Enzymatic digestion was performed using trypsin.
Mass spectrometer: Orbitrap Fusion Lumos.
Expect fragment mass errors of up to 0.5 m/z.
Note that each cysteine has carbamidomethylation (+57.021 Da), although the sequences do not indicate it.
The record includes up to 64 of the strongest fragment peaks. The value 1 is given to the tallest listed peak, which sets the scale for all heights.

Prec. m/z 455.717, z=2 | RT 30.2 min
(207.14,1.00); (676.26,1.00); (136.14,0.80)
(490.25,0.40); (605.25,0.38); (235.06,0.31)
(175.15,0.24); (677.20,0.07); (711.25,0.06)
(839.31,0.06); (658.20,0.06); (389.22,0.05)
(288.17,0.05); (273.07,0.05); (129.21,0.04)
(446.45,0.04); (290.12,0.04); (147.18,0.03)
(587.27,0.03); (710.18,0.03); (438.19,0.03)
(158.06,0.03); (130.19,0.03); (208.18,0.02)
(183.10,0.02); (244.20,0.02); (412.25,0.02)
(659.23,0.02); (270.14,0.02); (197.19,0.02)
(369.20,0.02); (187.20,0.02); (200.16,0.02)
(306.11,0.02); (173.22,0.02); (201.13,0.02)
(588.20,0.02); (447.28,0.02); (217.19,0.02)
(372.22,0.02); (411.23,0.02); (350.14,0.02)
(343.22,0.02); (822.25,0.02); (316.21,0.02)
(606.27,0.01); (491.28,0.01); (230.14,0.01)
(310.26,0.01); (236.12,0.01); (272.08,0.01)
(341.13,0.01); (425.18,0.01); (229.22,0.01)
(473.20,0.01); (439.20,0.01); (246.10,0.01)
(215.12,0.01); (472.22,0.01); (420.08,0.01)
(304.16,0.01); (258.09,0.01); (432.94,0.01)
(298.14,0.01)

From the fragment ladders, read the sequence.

For the precursor at m/z 455.717 in charge state 2+, the neutral mass is 909.419 Da.

y ions in order from the C-terminus, measured from water plus a proton (19.018):
y1 175.15: +156.13 = R
y2 290.12: +114.97 = D
y3 389.22: +99.10 = V
y4 490.25: +101.03 = T
y5 605.25: +115.00 = D
y6 676.26: +71.01 = A
y7 839.31: +163.05 = Y
What is left from the last y ion to MH+: 71.12 = A

b fragments, read from the N-terminus, starting with one proton (1.007):
b2 235.06: +234.05 = a gap that may be A + Y, or F + S, or H + P, or M(+15.99) + S (this step gives no order)
b3 306.11: +71.05 = A

Peptide: AYADTVDR | calculated mass: 909.419 Da.

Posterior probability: 99%
Fragment matches: 136.14 (immonium Y); 158.06 (y1-NH3); 175.15 (y1); 207.14 (a2); 235.06 (b2); 273.07 (y2-NH3); 288.17 (b3-H2O); 290.12 (y2); 306.11 (b3); 389.22 (y3); 490.25 (y4); 491.28 (y4 isotope); 587.27 (y5-H2O); 605.25 (y5); 606.27 (y5 isotope); 658.20 (y6-H2O); 676.26 (y6); 677.20 (y6 isotope); 839.31 (y7)